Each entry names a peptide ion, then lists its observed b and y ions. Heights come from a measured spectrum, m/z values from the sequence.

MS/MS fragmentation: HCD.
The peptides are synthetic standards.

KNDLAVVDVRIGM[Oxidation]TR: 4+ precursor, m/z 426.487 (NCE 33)
175.119 / 170 y1
212.105 / 20 y3^2
243.145 / 70 b2
276.167 / 20 y2
297.157 / 20 y5^2
358.172 / 200 b3
375.208 / 40 y6^2
424.742 / 1000 y7^2
471.256 / 190 b4
480.223 / 20 y4
482.256 / 640 y8^2
531.790 / 530 y9^2
542.293 / 380 b5
581.324 / 190 y10^2
593.308 / 30 y5
616.843 / 40 y11^2
641.362 / 120 b6

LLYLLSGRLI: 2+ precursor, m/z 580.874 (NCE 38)
132.102 / 60 y1
227.175 / 700 b2
245.186 / 70 y2
390.239 / 300 b3
401.287 / 20 y3
458.309 / 180 y4
503.323 / 30 b4
545.341 / 800 y5
658.425 / 1000 y6
771.509 / 560 y7
916.561 / 60 b8
934.572 / 740 y8
1047.656 / 80 y9

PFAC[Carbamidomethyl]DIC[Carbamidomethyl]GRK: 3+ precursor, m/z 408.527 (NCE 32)
147.113 / 30 y1
245.128 / 240 b2
260.637 / 80 y4^2
303.214 / 20 y2
316.166 / 190 b3
317.179 / 100 y5^2
360.235 / 320 y3
374.692 / 20 y6^2
454.707 / 260 y7^2
476.196 / 110 b4
490.226 / 210 y8^2
520.266 / 1000 y4
563.760 / 100 y9^2
591.223 / 340 b5
633.350 / 250 y5
748.377 / 310 y6
908.408 / 190 y7
979.445 / 70 y8

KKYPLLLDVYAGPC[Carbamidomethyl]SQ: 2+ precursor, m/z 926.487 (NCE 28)
147.076 / 235 y1
234.108 / 235 y2
257.197 / 177 b2
394.139 / 59 y3
420.261 / 294 b3
491.192 / 882 y4
548.213 / 1000 y5
619.250 / 471 y6
630.397 / 118 b5
743.481 / 235 b6
782.314 / 412 y7
809.937 / 353 b14^2
853.453 / 412 b15^2
856.565 / 353 b7
862.440 / 118 y15^2
881.382 / 177 y8
971.592 / 294 b8
996.409 / 59 y9
1070.661 / 294 b9
1109.493 / 59 y10
1233.724 / 294 b10
1304.761 / 353 b11
1361.783 / 235 b12
1432.714 / 59 y13

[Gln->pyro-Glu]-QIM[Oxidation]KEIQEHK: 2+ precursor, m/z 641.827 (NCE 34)
147.113 / 460 y1
225.123 / 70 b2
284.172 / 1000 y2
372.159 / 780 b3
413.214 / 290 y3
456.251 / 200 y7^2
500.254 / 120 b4
529.769 / 200 y8^2
541.273 / 390 y4
568.774 / 160 b9^2
586.311 / 20 y9^2
629.296 / 380 b5
654.357 / 670 y5
742.380 / 170 b6
783.400 / 810 y6
870.439 / 60 b7
911.495 / 370 y7
999.482 / 130 b8
1058.530 / 20 y8
1136.541 / 70 b9

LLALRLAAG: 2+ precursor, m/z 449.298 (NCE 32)
147.076 / 40 y2
227.175 / 120 b2
298.213 / 20 b3
487.299 / 40 y5
567.398 / 30 b5
600.383 / 130 y6
671.420 / 1000 y7
680.482 / 20 b6
751.519 / 40 b7
784.504 / 240 y8

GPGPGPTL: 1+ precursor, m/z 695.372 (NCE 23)
309.156 / 70 b4
330.202 / 110 y3
366.177 / 290 b5
484.277 / 1000 y5
541.298 / 670 y6
564.278 / 260 b7
638.351 / 140 y7

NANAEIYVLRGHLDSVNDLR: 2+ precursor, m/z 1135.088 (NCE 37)
175.119 / 240 y1
186.087 / 130 b2
288.203 / 1000 y2
300.130 / 80 b3
371.167 / 100 b4
403.230 / 20 y3
500.210 / 80 b5
517.273 / 20 y4
613.294 / 50 b6
703.373 / 350 y6
776.357 / 30 b7
818.400 / 30 y7
885.487 / 50 y15^2
931.484 / 20 y8
1068.543 / 50 y9
1125.565 / 100 y10
1144.611 / 40 b10
1566.802 / 200 b14
1752.903 / 20 b16
1981.973 / 100 b18

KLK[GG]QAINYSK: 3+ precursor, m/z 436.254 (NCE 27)
147.113 / 110 y1
234.145 / 260 y2
242.186 / 50 b2
242.666 / 60 b3^2
306.695 / 70 b4^2
312.671 / 60 y5^2
342.214 / 100 b5^2
397.208 / 240 y3
484.324 / 130 b3
511.251 / 1000 y4
533.288 / 60 y8^2
612.383 / 110 b4
624.335 / 470 y5
683.420 / 330 b5
695.372 / 500 y6
823.431 / 40 y7

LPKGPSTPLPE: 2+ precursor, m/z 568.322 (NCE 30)
211.144 / 20 b2
245.113 / 1000 y2
339.239 / 10 b3
389.727 / 20 b8^2
446.269 / 10 b9^2
455.250 / 30 y4
511.779 / 30 y10^2
681.393 / 90 b7
778.446 / 60 b8
891.530 / 480 b9
925.499 / 10 y9

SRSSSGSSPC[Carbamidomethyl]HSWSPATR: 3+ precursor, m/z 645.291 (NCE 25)
175.119 / 50 y1
444.257 / 270 y4
471.233 / 500 y8^2
497.206 / 40 b10^2
531.289 / 360 y5
565.736 / 780 b11^2
599.775 / 550 y10^2
609.252 / 1000 b12^2
643.291 / 60 y11^2
702.292 / 310 b13^2
717.368 / 690 y6
736.322 / 490 b8
745.807 / 210 b14^2
804.400 / 870 y7
829.852 / 50 b16^2
845.866 / 140 y16^2
880.376 / 70 b17^2
993.405 / 430 b10
1101.489 / 60 y9

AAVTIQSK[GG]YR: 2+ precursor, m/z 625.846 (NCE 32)
143.081 / 120 b2
175.119 / 70 y1
242.150 / 160 b3
338.182 / 80 y2
343.198 / 200 b4
398.209 / 20 y5^2
454.751 / 40 y6^2
456.282 / 20 b5
505.275 / 30 y7^2
554.809 / 20 y8^2
580.320 / 90 y3
667.352 / 490 y4
795.411 / 1000 y5
908.495 / 520 y6
1009.543 / 760 y7
1108.611 / 100 y8

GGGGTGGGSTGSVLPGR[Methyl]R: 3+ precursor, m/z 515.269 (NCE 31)
115.050 / 40 b2
172.072 / 40 b3
229.093 / 40 b4
250.159 / 10 y4^2
330.141 / 30 b5
428.262 / 40 y8^2
478.785 / 50 y9^2
499.310 / 30 y4
522.301 / 60 y10^2
550.812 / 160 y11^2
579.323 / 400 y12^2
607.834 / 1000 y13^2
658.357 / 240 y14^2
686.868 / 90 y15^2
715.379 / 60 y16^2